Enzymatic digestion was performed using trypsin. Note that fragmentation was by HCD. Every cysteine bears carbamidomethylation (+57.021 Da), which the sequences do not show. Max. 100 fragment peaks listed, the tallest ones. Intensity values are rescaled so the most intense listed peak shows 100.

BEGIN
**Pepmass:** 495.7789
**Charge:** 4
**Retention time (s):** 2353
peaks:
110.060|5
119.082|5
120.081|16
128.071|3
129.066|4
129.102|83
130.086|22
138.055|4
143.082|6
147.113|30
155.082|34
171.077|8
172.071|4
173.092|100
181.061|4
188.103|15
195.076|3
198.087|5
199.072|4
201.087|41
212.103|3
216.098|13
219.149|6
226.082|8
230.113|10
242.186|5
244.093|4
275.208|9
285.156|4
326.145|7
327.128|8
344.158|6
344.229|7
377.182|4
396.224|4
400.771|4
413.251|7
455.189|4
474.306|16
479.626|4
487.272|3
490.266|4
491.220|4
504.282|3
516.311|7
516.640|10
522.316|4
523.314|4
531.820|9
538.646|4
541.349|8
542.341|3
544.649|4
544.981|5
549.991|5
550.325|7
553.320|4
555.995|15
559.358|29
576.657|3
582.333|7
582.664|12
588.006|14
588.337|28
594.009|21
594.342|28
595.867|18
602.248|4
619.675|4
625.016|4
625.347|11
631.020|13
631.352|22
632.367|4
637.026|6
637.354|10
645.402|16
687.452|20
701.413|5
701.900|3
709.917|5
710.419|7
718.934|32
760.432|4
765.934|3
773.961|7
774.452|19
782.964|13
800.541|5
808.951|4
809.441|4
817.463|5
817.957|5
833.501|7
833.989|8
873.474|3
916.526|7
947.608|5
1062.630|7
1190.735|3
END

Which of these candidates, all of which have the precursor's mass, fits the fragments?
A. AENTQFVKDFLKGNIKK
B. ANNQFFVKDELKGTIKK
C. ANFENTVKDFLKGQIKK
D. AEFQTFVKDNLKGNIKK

Final answer: A, AENTQFVKDFLKGNIKK. Matched fragment ions of the b and y series: 22 for A, 4 for B, 4 for C and 11 for D.

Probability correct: 99%
Assignments: 120.081 immonium F, 129.102 y1-H2O, 130.086 y1-NH3, 147.113 y1, 172.071 internal GN, 173.092 a2, 188.103 internal NT-CO, 198.087 internal NT-H2O, 201.087 b2, 212.103 internal TQ-H2O, 216.098 internal NT, 226.082 internal EN-H2O, 230.113 internal TQ, 242.186 internal LK, 244.093 internal EN, 275.208 y2, 285.156 internal GNI, 326.145 internal NTQ-H2O, 344.158 internal NTQ, 344.229 y6^2, 377.182 internal TQF, 400.771 y7^2, 413.251 internal LKGN, 474.306 y8^2, 479.626 y12^3, 490.266 internal FVKD, 504.282 internal KDFL, 522.316 y13^3, 531.820 y9^2, 555.995 y14^3, 559.358 y5, 594.009 y15^3, 594.342 y15^3 M+1, 595.867 y10^2, 637.026 y16^3, 645.402 y11^2, 687.452 y6, 710.419 y12-NH3^2, 718.934 y12^2, 773.961 y13-H2O^2, 774.452 y13-NH3^2, 782.964 y13^2, 800.541 y7, 947.608 y8, 1062.630 y9, 1190.735 y10